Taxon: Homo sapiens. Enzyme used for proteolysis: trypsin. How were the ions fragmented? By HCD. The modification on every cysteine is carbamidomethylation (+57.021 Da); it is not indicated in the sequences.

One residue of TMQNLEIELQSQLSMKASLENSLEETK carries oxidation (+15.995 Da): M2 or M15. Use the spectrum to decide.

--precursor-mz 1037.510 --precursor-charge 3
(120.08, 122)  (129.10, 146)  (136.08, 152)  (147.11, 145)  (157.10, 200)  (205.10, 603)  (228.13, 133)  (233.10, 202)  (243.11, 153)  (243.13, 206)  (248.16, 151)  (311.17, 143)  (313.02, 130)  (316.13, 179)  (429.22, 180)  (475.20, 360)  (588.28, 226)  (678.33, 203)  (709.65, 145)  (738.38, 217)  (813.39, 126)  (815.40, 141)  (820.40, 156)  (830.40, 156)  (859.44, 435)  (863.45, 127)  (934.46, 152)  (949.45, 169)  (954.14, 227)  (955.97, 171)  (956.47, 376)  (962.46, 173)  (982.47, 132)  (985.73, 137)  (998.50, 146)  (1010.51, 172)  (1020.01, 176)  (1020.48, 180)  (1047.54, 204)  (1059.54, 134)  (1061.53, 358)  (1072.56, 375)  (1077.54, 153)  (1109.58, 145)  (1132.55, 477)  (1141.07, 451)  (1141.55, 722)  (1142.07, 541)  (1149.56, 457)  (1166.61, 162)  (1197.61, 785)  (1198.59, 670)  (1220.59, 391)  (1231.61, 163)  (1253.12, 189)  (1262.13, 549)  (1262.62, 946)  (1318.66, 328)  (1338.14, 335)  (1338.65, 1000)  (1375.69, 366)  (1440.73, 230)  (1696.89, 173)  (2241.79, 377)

The site is M15, that is, TMQNLEIELQSQLSM(ox)KASLENSLEETK. A modification at M15 accounts for y(20)^2 at 1141.07, y(21)^2 at 1197.61 and y(22)^2 at 1262.13, whereas one at M2 does not.

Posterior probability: 0.99
Peak labels:
mz,ion
147.11,y(1)
248.16,y(2)
820.40,y(7)
949.45,y(8)
1149.56,y(10)
1220.59,y(11)
955.97,y(17)^2
1020.01,y(18)^2
1141.07,y(20)^2
1197.61,y(21)^2
1262.13,y(22)^2
1318.66,y(23)^2
1375.69,y(24)^2
233.10,b(2)
475.20,b(4)
588.28,b(5)
830.40,b(7)
129.10,y(1)-H2O
1132.55,y(10)-NH3
1253.12,y(22)-H2O^2
813.39,b(7)-NH3
1072.56,b(19)-H2O^2
205.10,a(2)
956.47,y(17)^2 13C